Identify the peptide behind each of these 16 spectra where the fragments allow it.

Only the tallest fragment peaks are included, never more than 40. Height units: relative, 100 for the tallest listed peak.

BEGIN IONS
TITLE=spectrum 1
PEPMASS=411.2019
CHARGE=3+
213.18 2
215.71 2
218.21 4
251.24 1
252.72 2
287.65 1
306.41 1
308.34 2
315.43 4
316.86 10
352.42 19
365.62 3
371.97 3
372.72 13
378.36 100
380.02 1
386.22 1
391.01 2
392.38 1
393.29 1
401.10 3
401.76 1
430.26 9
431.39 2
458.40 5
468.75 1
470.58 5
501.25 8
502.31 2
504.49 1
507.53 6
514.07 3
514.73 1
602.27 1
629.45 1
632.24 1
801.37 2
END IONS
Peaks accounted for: y10-H2O++ (507.53) | b5-H2O (514.07) | b7++ (365.62)
Proposed sequence: EADDTVVAQAGR
Reliability: fairly high
Bonds covered: 1 of 11 | Protein: (thale cress) hypothetical protein (AT9943_LOCUS12483, A0A7G2EMN7)

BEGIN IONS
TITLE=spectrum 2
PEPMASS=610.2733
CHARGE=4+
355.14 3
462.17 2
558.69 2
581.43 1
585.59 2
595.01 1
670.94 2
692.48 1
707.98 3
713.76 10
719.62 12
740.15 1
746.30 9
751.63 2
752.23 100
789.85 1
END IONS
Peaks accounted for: y21+++ (752.23) | b14-H3PO4++ or y21-H3PO4+++ (719.62) | y20+++ (713.76) | y19+++ (670.94)
Proposed sequence: AIDEES(+79.97)LHTSSGDNEKPAVSSGK
Reliability: very low
Next best: AIDEESLHTS(+79.97)SGDNEKPAVSSGK - very low; AIDEESLHTSSGDNEKPAVS(+79.97)SGK - very low; AIDEESLHTSS(+79.97)GDNEKPAVSSGK - very low
Same sequence; the site is what is uncertain.

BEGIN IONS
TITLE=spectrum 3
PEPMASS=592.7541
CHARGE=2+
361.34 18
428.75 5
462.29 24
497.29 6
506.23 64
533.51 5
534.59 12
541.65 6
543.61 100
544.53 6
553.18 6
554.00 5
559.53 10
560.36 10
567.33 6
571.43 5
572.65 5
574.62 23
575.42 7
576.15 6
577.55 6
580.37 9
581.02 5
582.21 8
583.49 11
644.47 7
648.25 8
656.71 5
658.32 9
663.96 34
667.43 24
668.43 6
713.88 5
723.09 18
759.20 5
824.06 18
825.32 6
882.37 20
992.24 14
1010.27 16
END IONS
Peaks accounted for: prec-H3PO4++ (543.61) | y9++ (506.23) | y4 (462.29) | y8 (882.37) | y3 (361.34) | b6 (723.09) | b7 (824.06) | b9 (1010.27) | b9-H2O (992.24) | prec-H2O++ (583.49) | y6 (658.32) | y7 (825.32)
Proposed sequence: (+42.01)-MEGS(+79.97)PVTSVR
Reliability: high
Bonds covered: 7 of 9

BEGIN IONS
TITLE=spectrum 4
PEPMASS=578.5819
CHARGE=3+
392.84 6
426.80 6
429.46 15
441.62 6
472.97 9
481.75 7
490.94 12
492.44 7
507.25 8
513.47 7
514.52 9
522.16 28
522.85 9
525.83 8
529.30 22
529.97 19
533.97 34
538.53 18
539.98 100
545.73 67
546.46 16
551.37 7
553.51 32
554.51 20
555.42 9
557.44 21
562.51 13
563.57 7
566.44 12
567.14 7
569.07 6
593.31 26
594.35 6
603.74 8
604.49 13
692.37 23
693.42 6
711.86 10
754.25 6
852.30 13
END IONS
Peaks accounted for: prec-H3PO4+++ (545.73) | b8++ or b9-H3PO4++ (522.16) | y5 (593.31) | y6 (692.37) | y7 (852.30) | y8++ (490.94) | b8-H3PO4++ (472.97) | y4 (492.44) | y8-H2O++ (481.75) | y7++ (426.80) | b7-H3PO4++ (392.84) | y6 isotope (693.42) | y5 isotope (594.35) | b6 (754.25) | b7++ (441.62)
Proposed sequence: S(+79.97)KSELEQC(+57.02)VTEESK
Reliability: low
Next best: SKS(+79.97)ELEQC(+57.02)VTEESK - low
Same sequence; the site is what is uncertain.
Protein: WEB family protein At5g55860 (At5g55860, Q9LVQ4)

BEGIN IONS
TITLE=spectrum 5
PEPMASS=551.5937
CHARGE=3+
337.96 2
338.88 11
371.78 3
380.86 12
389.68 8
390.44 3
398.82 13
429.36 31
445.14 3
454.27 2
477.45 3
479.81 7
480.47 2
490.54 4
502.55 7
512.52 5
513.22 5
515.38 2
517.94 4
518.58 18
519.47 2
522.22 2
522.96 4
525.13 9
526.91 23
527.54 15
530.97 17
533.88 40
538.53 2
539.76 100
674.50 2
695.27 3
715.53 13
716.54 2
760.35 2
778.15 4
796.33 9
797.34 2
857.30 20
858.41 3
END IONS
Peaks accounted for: y7++ (429.36) | y7 (857.30) | b7++ (398.82) | y6++ (380.86) | b10-H3PO4++ (525.13) | b7 (796.33) | b7-H2O++ (389.68) | y8++ (479.81) | y7 isotope (858.41) | b6 (695.27) | y6 (760.35) | b7 isotope (797.34)
Proposed sequence: QHQSLTTPSS(+79.97)PVYK
Reliability: medium
Next best: QHQSLTTPSSPVY(+79.97)K - very low; QHQSLTTPS(+79.97)SPVYK - very low
Same sequence; the site is what is uncertain.

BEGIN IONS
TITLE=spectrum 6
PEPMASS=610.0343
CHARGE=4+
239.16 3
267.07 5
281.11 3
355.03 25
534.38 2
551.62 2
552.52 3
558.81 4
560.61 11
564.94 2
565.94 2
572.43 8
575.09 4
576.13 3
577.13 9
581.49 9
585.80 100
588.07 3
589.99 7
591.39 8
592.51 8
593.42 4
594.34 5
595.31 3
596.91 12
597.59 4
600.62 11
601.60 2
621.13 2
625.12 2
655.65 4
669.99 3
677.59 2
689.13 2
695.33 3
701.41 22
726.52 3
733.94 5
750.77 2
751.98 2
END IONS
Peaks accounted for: prec-H3PO4++++ (585.80) | b2 (239.16) | b13-H3PO4++ (677.59)
Proposed sequence: THGS(+79.97)GSSYRDPLLQNQEDKPK
Reliability: very low
Next best: THGSGS(+79.97)SYRDPLLQNQEDKPK - very low; THGSGSS(+79.97)YRDPLLQNQEDKPK - very low; THGSGSSY(+79.97)RDPLLQNQEDKPK - very low
Same sequence; the site is what is uncertain.

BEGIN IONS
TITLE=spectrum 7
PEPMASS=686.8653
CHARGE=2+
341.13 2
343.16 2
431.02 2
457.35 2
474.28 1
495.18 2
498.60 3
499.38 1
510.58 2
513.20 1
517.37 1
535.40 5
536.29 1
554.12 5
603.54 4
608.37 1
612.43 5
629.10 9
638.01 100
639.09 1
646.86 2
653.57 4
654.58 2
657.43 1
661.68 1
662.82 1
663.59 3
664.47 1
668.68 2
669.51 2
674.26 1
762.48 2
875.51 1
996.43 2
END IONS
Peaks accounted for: prec-H3PO4++ (638.01) | y11++ (554.12) | b7-H3PO4 (612.43) | y5 (535.40) | y12++ (603.54) | y6 (663.59) | y7 (762.48) | y5 isotope (536.29) | y6 isotope (664.47)
Proposed sequence: S(+79.97)VSGSLVKPPPPK
Reliability: high
Bonds covered: 5 of 12

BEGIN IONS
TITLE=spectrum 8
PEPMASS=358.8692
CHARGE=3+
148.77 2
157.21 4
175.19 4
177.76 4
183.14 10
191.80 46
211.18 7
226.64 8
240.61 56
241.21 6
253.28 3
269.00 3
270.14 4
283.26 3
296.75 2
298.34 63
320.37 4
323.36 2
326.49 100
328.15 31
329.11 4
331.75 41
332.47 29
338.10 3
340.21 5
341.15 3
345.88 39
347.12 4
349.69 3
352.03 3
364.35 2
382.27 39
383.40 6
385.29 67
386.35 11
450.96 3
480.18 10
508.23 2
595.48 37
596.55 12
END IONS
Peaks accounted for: prec-H3PO4+++ (326.49) | y3 (385.29) | y5++ (298.34) | b3++ or b4-H3PO4++ (240.61) | b3-H3PO4++ (191.80) | b5++ (345.88) | y5 (595.48) | y5 isotope (596.55) | y3 isotope (386.35) | b3 (480.18) | y1 (175.19) | b5-H3PO4++ (296.75)
Proposed sequence: RRS(+79.97)PLPLR
Reliability: fairly high
Bonds covered: 3 of 7

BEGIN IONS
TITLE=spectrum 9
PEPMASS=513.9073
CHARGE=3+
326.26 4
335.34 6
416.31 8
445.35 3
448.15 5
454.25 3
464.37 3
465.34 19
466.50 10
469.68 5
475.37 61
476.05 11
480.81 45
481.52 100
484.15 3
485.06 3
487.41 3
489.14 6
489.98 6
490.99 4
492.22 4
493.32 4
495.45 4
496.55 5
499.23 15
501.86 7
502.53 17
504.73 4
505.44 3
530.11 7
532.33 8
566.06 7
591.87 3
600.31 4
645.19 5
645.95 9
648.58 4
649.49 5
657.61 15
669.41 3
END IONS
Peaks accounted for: prec-H3PO4+++ (481.52) | b9-H3PO4++ (499.23) | y12-H3PO4++ (657.61) | y5 (532.33) | y6 (669.41) | y4 (445.35)
Proposed sequence: KNS(+79.97)FNSLHSVGNR
Reliability: fairly high
Next best: KNSFNS(+79.97)LHSVGNR - very low
Same sequence; the site is what is uncertain.
Bonds covered: 3 of 12

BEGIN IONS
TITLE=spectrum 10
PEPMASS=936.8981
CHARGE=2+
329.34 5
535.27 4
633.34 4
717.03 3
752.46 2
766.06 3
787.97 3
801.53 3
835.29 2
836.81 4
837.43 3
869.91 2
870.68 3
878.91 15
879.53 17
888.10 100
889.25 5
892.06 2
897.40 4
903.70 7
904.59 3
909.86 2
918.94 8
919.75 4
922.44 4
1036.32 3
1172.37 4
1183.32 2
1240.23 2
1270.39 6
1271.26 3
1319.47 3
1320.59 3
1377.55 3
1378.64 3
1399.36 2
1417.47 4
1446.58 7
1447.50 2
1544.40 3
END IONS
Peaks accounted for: prec-H3PO4++ (888.10) | b14-H3PO4 (1446.58) | y11 (1270.39) | y3 (329.34) | y11-H3PO4 (1172.37) | y5 (633.34) | y5-H3PO4 (535.27) | y15++ (836.81) | y12 (1417.47) | y8 (922.44) | y13++ (766.06) | b14 (1544.40) | b8 (837.43) | y9 (1036.32) | b13 (1377.55) | y15-H3PO4++ (787.97) | y11 isotope (1271.26) | b13 isotope (1378.64) | y13-H3PO4++ (717.03) | y12-H3PO4 (1319.47) | b14-H3PO4 isotope (1447.50) | y10 (1183.32) | y14-H3PO4++ (752.46) | y12-H2O (1399.36) | y7 (835.29)
Proposed sequence: AEAALFSFNSSDHS(+79.97)PGR
Reliability: high
Bonds covered: 11 of 16

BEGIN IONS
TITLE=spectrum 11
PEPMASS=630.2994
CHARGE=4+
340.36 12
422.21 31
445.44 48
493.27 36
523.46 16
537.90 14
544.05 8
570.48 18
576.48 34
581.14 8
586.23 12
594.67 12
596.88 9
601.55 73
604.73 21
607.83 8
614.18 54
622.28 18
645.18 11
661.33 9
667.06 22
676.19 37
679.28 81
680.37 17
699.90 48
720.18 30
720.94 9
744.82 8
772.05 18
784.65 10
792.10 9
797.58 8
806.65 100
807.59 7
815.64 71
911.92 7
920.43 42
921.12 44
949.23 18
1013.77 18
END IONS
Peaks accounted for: y6 (679.28) | b14++ (815.64) | b16+++ (614.18) | b19+++ (699.90) | b16++ (920.43) | b18+++ (676.19) | y4 (493.27) | b15+++ (576.48) | y3 (422.21) | b11++ (667.06) | b17++ (949.23) | b13++ (772.05) | y5 (622.28) | b18++ (1013.77) | y6 isotope (680.37) | y14+++ (523.46) | b5 (586.23) | y6++ (340.36) | y17+++ (645.18) | y14++ (784.65) | y6-H2O (661.33) | y21+++ (797.58) | b14+++ or b15-H3PO4+++ (544.05)
Proposed sequence: KQEEAPST(+79.97)PQRPLSPLGEAC(+57.02)SR
Reliability: low
Next best: KQEEAPS(+79.97)TPQRPLSPLGEAC(+57.02)SR - low; KQEEAPSTPQRPLS(+79.97)PLGEAC(+57.02)SR - very low
Same sequence; the site is what is uncertain.

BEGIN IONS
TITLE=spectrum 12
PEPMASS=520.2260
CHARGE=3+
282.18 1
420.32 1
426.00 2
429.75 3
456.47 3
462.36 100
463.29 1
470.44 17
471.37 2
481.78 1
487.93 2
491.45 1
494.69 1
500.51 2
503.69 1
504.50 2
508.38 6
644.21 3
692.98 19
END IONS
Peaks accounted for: y13+++ (462.36) | y13++ or b14++ (692.98)
Proposed sequence: SSPGGRS(+79.97)PGFETGSR
Reliability: medium
Next best: SSPGGRSPGFETGS(+79.97)R - very low
Same sequence; the site is what is uncertain.

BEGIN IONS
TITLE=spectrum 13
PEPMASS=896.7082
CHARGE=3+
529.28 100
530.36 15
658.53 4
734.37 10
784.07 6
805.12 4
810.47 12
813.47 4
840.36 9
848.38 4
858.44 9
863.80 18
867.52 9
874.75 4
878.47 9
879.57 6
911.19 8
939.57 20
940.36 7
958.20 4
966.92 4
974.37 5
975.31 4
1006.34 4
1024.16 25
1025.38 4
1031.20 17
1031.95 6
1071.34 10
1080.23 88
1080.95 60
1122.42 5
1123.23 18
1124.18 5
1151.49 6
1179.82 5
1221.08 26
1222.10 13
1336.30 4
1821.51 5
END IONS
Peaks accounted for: y4 (529.28) | b20-H3PO4++ or b19++ (1080.23) | b18++ (1024.16) | b17-H3PO4++ (939.57) | b10-H3PO4 (1123.23) | b19-H3PO4++ (1031.20) | y4 isotope (530.36) | y7 (810.47) | b19-H2O++ (1071.34) | y13++ (734.37) | y8 (867.52) | y15++ (840.36) | y14++ (784.07) | b15 (1821.51) | b10-H3PO4 isotope (1124.18) | b9 (1122.42) | b11 (1336.30)
Proposed sequence: TDDS(+79.97)DDS(+79.97)LLVDELDQGPAIPWAR
Reliability: low
Next best: T(+79.97)DDS(+79.97)DDSLLVDELDQGPAIPWAR - very low; T(+79.97)DDSDDS(+79.97)LLVDELDQGPAIPWAR - very low
Same sequence; the site is what is uncertain.

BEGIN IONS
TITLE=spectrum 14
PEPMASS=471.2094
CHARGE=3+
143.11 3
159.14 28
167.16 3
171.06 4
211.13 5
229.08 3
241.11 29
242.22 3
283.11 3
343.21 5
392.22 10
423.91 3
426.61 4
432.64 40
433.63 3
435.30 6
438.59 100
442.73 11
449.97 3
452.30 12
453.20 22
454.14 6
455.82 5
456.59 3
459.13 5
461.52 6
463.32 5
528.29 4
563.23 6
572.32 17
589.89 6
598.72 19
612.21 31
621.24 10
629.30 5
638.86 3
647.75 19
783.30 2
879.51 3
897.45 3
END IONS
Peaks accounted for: prec-H3PO4+++ (438.59) | y10-H2O++ (612.21) | b11-H3PO4++ (598.72) | b11++ (647.75) | y10-H3PO4++ (572.32) | y7++ (442.73) | y10++ (621.24) | y6++ (392.22) | b6 (629.30) | y6-H3PO4++ (343.21) | b5 (528.29) | b2 (171.06) | a2 (143.11) | y6 (783.30)
Proposed sequence: GLDIETPS(+79.97)HYTV
Reliability: low
Next best: GLDIETPSHYT(+79.97)V - very low
Same sequence; the site is what is uncertain.

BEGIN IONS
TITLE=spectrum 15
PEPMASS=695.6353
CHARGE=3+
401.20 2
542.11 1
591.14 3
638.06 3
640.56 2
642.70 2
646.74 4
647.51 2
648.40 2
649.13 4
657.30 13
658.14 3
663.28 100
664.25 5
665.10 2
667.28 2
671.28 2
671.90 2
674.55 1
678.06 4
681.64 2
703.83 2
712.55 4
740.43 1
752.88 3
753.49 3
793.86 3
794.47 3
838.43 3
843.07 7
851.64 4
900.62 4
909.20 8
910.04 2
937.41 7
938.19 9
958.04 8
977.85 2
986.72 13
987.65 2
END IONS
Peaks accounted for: prec-H3PO4+++ (663.28) | y18++ (986.72) | y17-H3PO4++ (909.20) | y17++ (958.04) | y15++ (843.07) | y16++ (900.62) | y16-H3PO4++ (851.64) | y14-H3PO4++ (712.55) | y15-H3PO4++ (793.86) | y8 (838.43) | y12++ (640.56)
Proposed sequence: IGDDYQNVNEVVSHGSGS(+79.97)K
Reliability: low
Next best: IGDDYQNVNEVVSHGS(+79.97)GSK - very low; IGDDYQNVNEVVS(+79.97)HGSGSK - very low
Same sequence; the site is what is uncertain.

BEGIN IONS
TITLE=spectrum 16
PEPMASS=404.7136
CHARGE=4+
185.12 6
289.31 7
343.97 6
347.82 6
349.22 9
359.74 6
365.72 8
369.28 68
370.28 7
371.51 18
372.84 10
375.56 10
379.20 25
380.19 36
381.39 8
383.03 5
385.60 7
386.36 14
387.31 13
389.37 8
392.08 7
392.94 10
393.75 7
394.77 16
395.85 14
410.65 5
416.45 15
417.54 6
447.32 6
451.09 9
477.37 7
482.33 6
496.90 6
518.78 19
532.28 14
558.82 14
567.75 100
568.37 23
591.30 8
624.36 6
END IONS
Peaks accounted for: b11++ (567.75) | y3 (369.28) | prec-H3PO4++++ (380.19) | b11+++ (379.20) | b11-H3PO4++ (518.78) | b10++ or b4-NH3 (532.28) | b11-H2O++ (558.82) | y3 isotope (370.28) | y3++ (185.12) | y4 (482.33) | b9++ (496.90)
Proposed sequence: RS(+79.97)PKPSSATAALPPR
Reliability: medium
Next best: RSPKPS(+79.97)SATAALPPR - very low; RSPKPSS(+79.97)ATAALPPR - very low
Same sequence; the site is what is uncertain.
Protein: Cyclin-dependent kinase-like protein (At1g12330, Q9LNB2)

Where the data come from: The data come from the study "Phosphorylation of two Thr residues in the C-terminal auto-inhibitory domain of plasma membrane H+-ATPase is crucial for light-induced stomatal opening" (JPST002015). The biological material was derived from Arabidopsis thaliana. For digestion, trypsin was used. Acquisition instrument: LTQ Orbitrap. Fragments were measured at unit resolution, so match them within 0.5 m/z.